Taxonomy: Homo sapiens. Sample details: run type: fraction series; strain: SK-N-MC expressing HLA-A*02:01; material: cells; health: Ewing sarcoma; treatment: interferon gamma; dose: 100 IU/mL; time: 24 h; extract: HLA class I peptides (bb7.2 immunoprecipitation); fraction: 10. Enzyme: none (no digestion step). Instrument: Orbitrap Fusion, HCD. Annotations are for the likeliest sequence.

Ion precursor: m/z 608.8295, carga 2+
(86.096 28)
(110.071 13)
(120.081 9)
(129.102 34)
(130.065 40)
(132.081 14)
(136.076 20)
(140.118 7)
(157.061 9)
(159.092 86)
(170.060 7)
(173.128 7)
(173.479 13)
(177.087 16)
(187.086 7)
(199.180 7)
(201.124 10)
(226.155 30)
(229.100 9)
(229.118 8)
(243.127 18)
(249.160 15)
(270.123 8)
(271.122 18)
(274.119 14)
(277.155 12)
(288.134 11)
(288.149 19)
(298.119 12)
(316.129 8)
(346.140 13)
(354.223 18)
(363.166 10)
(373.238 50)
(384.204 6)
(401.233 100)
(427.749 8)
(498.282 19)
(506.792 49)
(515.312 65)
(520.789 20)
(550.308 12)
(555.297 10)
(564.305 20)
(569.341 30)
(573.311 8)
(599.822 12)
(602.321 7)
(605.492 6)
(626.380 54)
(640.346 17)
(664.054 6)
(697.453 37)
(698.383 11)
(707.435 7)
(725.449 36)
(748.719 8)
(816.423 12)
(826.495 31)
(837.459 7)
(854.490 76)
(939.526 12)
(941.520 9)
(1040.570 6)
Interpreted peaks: 86.096 [imm. L/I] | 159.092 [imm. W] | 177.087 [y2] | 201.124 [internal-VE-CO] | 226.155 [internal-PK] | 229.118 [internal-VE] | 271.122 [b2-NH3] | 274.119 [internal-WS] | 288.134 [internal-EW-CO] | 288.149 [b2] | 298.119 [internal-EW-H2O] | 316.129 [internal-EW] | 354.223 [b6-H2O++] | 363.166 [y3] | 373.238 [a3] | 384.204 [b3-NH3] | 401.233 [b3] | 427.749 [b7++] | 498.282 [b4] | 520.789 [b8++] | 555.297 [b9-H2O++] | 564.305 [b9++] | 599.822 [p-H2O++] | 626.380 [b5] | 640.346 [internal-PKVEW] | 697.453 [a6] | 707.435 [b6-H2O] | 725.449 [b6] | 816.423 [y7] | 826.495 [a7] | 837.459 [b7-NH3] | 854.490 [b7] | 1040.570 [b8]
Top candidate: RMIPKVEWSA (prob. 0.99)
Modifications: none; Elemental formula: C55H89N15O14S; Theoretical neutral mass: 1215.6434 Da; Precursor error: +0.8 ppm; Share of listed intensity explained: 63%; Bond coverage: 8 of 9; Source protein: Multifunctional methyltransferase subunit TRM112-like protein (TRMT112, Q9UI30); Protein's organism: Homo sapiens; Neutral mass: 1215.644 Da